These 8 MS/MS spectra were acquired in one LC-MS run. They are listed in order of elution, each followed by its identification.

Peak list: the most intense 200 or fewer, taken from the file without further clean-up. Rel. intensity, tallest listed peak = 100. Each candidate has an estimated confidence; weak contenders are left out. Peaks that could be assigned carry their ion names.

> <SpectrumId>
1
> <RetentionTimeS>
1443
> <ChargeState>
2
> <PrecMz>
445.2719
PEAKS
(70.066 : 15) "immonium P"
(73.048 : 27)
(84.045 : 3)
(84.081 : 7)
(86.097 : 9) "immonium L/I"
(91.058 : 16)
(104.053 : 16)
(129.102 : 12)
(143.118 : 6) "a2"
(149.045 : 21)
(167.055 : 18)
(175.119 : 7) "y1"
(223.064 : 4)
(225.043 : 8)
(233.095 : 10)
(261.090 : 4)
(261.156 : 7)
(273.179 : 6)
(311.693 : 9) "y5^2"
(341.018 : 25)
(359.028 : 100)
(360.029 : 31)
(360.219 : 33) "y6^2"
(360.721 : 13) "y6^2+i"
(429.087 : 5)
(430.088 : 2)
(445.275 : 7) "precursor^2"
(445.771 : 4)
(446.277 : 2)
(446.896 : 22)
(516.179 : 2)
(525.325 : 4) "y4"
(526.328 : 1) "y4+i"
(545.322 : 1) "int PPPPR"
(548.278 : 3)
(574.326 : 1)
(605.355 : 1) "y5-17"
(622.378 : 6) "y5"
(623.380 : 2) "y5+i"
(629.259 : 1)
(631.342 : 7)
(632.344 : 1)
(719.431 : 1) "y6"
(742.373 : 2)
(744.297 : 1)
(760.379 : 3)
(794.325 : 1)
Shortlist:
  GLPPPPRR - high, 95%
Chemical formula: C40H68N14O9
Monoisotopic mass: 888.5294 Da
Bonds covered: 4 of 7
Stretches of unproven order: G1-L2, P5-R7

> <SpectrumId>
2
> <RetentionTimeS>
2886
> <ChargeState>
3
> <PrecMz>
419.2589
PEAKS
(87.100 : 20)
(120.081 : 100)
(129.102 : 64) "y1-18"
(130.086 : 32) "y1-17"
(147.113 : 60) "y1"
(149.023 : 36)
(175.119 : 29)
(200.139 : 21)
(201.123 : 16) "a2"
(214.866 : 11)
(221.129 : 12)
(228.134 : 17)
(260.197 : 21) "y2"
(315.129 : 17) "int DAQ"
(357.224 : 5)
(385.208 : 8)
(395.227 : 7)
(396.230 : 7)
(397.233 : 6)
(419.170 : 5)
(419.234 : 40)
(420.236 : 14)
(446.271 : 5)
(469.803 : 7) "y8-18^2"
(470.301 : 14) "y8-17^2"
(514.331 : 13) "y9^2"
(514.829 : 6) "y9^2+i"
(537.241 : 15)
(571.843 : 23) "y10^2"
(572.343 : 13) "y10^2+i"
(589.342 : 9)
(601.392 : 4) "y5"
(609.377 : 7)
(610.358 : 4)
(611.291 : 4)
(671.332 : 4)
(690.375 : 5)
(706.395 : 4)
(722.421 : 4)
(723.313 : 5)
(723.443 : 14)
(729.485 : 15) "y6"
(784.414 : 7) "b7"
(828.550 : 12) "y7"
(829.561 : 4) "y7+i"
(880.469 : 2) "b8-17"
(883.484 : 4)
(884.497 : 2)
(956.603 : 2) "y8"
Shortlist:
  LDAQVKELVLK - very high, 99%
Chemical formula: C57H102N14O17
Monoisotopic mass: 1254.7547 Da
Bonds covered: 9 of 10
Stretches of unproven order: L8-V9

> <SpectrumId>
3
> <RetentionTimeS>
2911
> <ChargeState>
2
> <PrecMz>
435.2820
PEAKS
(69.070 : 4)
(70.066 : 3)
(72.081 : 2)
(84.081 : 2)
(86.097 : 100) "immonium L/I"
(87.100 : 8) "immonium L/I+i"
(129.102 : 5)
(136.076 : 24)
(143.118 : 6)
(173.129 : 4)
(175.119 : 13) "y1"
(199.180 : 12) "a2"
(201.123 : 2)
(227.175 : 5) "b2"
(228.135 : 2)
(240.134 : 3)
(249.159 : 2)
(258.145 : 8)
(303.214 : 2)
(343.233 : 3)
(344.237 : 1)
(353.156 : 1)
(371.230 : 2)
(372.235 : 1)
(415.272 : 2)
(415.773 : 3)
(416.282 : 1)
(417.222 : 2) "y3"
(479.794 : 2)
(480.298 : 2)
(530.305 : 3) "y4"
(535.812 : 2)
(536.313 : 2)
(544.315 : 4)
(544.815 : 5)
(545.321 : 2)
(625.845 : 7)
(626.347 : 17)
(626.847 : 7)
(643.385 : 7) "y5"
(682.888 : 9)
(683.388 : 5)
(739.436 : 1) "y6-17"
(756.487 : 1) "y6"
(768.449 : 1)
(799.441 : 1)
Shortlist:
  LLLLQNR - high, 90%
Chemical formula: C39H72N12O10
Monoisotopic mass: 868.5494 Da
Bonds covered: 5 of 6
Stretches of unproven order: Q5-N6

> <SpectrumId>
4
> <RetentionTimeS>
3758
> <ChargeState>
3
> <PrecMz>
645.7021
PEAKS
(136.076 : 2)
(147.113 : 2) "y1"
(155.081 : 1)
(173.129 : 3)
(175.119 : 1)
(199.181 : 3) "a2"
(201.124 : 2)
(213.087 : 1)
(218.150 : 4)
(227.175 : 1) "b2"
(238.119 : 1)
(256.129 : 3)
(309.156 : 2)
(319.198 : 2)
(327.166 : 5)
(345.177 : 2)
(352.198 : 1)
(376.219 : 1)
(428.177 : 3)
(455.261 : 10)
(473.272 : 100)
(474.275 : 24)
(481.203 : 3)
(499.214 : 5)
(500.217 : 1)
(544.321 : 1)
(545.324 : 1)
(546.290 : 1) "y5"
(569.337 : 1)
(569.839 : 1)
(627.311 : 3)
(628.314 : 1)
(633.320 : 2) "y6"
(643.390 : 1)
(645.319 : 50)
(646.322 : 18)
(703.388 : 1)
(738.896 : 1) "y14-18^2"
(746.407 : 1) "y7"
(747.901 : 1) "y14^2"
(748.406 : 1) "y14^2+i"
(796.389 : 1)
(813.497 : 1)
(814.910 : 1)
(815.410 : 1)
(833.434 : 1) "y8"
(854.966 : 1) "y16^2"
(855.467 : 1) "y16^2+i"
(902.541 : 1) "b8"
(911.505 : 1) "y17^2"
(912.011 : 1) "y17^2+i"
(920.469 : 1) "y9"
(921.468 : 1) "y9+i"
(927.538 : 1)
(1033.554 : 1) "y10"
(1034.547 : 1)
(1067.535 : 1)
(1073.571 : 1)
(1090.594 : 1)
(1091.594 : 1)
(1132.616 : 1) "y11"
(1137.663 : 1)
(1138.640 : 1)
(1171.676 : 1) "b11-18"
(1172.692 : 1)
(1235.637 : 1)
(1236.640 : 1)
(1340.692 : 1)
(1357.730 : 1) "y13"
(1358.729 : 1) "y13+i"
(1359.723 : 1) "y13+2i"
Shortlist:
  ILTIHPQVLSSLSQAAEK - high, 90%
Chemical formula: C86H147N23O27
Monoisotopic mass: 1934.0837 Da
Bonds covered: 12 of 17
Stretches of unproven order: T3-I4, P6-Q7, Q14-E17

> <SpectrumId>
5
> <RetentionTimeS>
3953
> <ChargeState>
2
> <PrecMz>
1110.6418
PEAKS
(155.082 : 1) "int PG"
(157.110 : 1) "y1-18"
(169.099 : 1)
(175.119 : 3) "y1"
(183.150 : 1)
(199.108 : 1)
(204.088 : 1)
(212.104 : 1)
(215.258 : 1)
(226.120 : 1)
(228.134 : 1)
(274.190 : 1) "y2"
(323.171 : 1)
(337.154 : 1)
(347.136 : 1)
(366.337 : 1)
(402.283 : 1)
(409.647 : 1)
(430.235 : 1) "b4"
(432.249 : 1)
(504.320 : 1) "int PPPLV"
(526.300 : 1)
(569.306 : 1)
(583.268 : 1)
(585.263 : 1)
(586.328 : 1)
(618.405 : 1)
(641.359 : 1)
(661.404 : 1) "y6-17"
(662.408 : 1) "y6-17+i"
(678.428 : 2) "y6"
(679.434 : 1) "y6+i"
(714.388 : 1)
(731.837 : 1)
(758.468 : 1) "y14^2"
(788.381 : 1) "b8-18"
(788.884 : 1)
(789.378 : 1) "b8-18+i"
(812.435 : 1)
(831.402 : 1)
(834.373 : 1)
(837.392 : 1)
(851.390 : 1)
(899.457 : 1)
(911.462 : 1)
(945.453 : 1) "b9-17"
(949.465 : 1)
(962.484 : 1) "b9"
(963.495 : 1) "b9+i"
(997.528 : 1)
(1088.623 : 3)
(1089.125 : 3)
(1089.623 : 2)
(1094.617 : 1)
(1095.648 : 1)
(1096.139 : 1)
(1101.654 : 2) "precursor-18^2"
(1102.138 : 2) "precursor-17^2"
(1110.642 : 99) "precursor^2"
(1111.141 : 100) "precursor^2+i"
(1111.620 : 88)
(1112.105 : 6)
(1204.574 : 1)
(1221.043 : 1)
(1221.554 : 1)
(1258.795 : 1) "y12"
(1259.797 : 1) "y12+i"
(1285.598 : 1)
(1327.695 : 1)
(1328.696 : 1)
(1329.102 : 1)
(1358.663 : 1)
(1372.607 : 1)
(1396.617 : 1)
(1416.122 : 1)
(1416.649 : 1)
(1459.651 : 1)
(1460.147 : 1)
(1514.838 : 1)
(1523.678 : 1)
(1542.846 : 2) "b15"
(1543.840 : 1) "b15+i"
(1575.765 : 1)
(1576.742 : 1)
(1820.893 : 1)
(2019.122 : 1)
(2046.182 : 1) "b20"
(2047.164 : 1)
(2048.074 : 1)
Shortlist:
  TSLQTSSTRIPGSIIPPPLVR - high, 90%
Chemical formula: C98H170N28O30
Monoisotopic mass: 2219.2638 Da
Bonds covered: 6 of 20
Stretches of unproven order: T1-Q4, T5-S7, T8-R9, I10-I15, P16-L19

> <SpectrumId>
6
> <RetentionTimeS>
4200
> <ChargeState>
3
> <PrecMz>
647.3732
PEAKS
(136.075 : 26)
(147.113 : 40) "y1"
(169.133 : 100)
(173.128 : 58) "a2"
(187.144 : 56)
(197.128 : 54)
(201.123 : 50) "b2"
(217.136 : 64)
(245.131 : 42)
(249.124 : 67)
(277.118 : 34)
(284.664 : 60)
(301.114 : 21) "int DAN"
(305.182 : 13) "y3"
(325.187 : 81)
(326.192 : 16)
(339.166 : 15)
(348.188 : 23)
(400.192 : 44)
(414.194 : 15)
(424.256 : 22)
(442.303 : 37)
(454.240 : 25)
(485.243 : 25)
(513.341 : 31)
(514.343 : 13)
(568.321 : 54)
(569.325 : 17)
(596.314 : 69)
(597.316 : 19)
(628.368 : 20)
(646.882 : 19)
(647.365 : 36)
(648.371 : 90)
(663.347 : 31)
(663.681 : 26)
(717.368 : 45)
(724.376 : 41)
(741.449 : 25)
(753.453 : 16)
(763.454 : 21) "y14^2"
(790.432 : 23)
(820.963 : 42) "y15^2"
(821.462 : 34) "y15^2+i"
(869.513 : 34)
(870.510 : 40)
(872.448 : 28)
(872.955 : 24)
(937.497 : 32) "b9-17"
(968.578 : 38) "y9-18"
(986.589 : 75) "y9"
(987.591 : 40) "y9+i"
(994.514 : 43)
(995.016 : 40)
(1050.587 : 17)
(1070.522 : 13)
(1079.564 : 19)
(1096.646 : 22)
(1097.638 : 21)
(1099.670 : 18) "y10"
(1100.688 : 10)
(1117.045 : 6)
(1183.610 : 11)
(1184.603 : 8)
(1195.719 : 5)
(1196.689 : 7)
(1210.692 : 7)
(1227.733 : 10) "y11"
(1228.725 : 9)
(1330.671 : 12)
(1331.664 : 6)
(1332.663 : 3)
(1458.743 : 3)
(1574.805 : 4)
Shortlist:
  LSVDANLQIPKELTLASK - high, 90%
Chemical formula: C86H150N22O28
Monoisotopic mass: 1939.0990 Da
Bonds covered: 8 of 17
Stretches of unproven order: L1-S2, A5-L7, P10-L15, A16-S17

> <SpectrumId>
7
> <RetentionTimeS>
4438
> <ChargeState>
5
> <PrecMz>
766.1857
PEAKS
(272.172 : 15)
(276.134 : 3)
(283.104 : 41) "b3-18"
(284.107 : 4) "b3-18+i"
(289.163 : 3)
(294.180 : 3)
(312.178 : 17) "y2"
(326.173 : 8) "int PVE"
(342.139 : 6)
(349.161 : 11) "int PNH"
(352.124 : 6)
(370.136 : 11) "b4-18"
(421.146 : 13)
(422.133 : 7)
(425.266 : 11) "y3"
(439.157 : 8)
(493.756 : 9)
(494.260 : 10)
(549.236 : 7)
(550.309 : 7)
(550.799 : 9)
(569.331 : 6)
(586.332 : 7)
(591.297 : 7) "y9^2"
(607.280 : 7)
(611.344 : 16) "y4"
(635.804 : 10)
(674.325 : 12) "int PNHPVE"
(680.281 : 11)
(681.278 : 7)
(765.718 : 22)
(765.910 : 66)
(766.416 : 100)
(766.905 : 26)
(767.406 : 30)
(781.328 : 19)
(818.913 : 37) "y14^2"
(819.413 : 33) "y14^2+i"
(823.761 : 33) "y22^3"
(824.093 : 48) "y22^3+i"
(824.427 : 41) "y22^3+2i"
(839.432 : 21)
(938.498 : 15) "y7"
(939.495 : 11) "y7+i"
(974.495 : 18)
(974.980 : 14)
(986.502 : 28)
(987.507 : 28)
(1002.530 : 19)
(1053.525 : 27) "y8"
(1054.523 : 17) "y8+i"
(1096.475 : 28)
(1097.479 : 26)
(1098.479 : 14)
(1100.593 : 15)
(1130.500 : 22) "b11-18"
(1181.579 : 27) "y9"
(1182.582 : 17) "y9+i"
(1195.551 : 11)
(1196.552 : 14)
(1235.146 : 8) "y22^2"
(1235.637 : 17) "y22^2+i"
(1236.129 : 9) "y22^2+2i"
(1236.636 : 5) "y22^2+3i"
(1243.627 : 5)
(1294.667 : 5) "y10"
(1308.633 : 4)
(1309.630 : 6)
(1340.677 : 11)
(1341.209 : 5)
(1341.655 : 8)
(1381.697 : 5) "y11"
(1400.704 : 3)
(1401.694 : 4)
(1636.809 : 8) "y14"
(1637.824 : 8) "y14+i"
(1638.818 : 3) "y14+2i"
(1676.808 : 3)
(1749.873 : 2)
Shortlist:
  EGNSSPNHPVEPLPLGSDHLLPSASIQDAQQWLHR - high, 90%
Chemical formula: C167H256N50O54
Monoisotopic mass: 3825.8823 Da
Bonds covered: 10 of 34
Stretches of unproven order: E1-L13, P14-L21, P22-A24, A29-Q31, H34-R35

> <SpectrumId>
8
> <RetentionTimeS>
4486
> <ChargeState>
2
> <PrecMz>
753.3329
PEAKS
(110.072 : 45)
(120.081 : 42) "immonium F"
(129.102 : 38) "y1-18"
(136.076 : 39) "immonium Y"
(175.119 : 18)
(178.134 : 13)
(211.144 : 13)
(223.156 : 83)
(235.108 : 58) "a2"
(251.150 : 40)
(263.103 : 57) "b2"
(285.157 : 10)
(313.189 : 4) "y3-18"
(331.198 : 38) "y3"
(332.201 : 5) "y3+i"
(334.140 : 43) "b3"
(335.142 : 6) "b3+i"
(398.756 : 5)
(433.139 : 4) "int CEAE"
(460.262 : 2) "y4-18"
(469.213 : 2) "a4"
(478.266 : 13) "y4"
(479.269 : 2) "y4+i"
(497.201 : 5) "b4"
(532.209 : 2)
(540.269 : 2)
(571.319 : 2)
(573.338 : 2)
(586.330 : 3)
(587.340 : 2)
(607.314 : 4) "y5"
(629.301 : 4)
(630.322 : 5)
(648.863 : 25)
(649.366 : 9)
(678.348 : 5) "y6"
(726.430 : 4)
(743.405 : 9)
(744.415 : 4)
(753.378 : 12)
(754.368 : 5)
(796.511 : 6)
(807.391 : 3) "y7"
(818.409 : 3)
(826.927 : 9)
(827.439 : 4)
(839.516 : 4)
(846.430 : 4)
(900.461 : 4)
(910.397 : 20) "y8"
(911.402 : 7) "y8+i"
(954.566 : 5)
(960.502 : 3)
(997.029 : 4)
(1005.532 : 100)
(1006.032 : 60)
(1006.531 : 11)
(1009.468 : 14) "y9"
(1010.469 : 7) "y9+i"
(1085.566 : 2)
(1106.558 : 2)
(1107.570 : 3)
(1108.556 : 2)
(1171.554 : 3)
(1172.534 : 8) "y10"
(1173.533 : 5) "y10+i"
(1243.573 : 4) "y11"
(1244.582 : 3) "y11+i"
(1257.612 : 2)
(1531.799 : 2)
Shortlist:
  DFAYVCEAEFPSK - very high, 99%
Chemical formula: C69H96N14O22S
Monoisotopic mass: 1504.6544 Da
Bonds covered: 9 of 12
Stretches of unproven order: D1-F2, P11-K13

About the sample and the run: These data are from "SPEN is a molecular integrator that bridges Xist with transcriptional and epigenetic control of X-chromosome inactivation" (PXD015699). Species of origin: Mus musculus. Recorded for this sample: material: nuclear extract; extract: GFP-trap immunoprecipitate. The protease here was trypsin. Peptides were fragmented with HCD and the spectra were recorded on Q Exactive HF-X.